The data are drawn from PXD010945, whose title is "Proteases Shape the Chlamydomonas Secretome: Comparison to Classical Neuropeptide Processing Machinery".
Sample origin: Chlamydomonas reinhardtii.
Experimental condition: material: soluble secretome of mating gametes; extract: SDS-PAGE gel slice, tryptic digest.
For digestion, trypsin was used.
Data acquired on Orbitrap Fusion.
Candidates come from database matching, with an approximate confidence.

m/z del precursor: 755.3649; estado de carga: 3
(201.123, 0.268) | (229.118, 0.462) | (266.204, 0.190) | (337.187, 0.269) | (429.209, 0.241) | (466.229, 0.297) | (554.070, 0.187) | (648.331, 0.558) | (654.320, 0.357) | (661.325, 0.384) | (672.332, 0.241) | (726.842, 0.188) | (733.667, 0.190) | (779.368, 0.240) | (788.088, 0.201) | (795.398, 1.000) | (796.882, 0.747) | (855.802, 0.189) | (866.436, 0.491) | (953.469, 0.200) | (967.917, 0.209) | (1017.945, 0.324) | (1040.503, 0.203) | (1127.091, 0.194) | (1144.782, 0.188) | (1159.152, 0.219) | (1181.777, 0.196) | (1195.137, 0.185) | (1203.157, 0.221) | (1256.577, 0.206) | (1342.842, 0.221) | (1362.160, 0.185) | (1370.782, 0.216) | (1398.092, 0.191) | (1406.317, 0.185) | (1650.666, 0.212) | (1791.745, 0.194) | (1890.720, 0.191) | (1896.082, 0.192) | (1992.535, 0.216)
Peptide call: GGAATATAAPPAAESSSAFGSELSR
Probability correct: 90%
Alternative assignments: n/a
Modified residues: none
Monoisotopic mass: 2263.0717 Da
Intensity explained: 44%
Cleavages seen: 8 of 24
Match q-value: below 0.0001
Protein match: Uncharacterized protein (CHLRE_05g248000v5, A0A2K3DS37)
Observed mass: 2263.073 Da
Order not shown by the fragments: G1-A6, T7-A9, E14-S15, S17-A18, G20-R25
Fragment matches: y6 (648.331), y7 +F (795.398), y9 +SA (953.469), y10 +S (1040.503), y12 +ES (1256.577), y16 2+ (796.882), b6 (429.209), b9 +TAA (672.332), b11 +PP (866.436), b9-H2O (654.320), int. AAPP (337.187), int. PPAAE (466.229)